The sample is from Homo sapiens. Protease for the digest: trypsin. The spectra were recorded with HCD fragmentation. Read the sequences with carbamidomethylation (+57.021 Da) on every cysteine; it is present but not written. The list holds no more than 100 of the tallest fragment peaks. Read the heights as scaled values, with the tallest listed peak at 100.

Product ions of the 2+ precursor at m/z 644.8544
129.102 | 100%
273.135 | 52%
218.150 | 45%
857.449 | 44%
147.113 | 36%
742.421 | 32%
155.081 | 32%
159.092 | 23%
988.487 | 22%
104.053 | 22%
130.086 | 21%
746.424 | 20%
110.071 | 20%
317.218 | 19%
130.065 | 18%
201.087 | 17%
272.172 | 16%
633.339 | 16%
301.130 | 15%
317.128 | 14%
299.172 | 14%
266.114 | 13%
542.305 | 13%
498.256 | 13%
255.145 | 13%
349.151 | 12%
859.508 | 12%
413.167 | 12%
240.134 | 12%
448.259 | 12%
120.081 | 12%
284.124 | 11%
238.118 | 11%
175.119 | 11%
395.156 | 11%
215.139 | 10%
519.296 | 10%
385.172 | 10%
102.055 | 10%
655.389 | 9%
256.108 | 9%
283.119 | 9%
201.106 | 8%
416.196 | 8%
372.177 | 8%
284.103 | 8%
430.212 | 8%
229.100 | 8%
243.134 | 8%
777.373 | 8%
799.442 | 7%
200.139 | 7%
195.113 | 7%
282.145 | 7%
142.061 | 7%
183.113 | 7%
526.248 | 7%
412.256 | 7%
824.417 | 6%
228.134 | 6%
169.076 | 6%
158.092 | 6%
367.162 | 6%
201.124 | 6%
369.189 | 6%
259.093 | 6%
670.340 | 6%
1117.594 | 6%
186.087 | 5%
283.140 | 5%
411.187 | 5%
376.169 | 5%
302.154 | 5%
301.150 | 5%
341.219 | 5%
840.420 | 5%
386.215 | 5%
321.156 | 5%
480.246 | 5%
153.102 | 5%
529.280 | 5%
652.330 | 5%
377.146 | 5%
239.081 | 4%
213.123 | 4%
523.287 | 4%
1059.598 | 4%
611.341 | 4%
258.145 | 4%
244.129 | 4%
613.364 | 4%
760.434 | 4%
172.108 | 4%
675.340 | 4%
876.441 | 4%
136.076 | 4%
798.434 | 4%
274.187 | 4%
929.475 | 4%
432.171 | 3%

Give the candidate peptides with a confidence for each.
{"(carb)-KEELLNAMVAK": "almost certain"}

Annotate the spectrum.
- 147.113: y1
- 218.150: y2
- 317.218: y3
- 448.259: y4
- 519.296: y5
- 633.339: y6
- 746.424: y7
- 859.508: y8
- 1117.594: y10
- 172.108: b1
- 301.150: b2
- 129.102: y1-H2O
- 130.086: y1-NH3
- 200.139: y2-H2O
- 201.124: y2-NH3
- 283.140: b2-H2O
- 284.124: b2-NH3
- 413.167: b3-NH3
- 526.248: b4-NH3
- 824.417: b7-NH3
- 299.172: internal LNA
- 302.154: internal AMV
- 317.128: internal NAM
- 341.219: internal LLN
- 372.177: internal EEL
- 412.256: internal LLNA
- 416.196: internal NAMV
- 430.212: internal LNAM
- 102.055: imm E
- 104.053: imm M

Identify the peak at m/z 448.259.
m/z 448.259 is labelled y4, which refers to the last 4 residues (MVAK), charge 1+.

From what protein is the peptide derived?
Coronin-7 (CORO7, P57737), residues 893 to 903.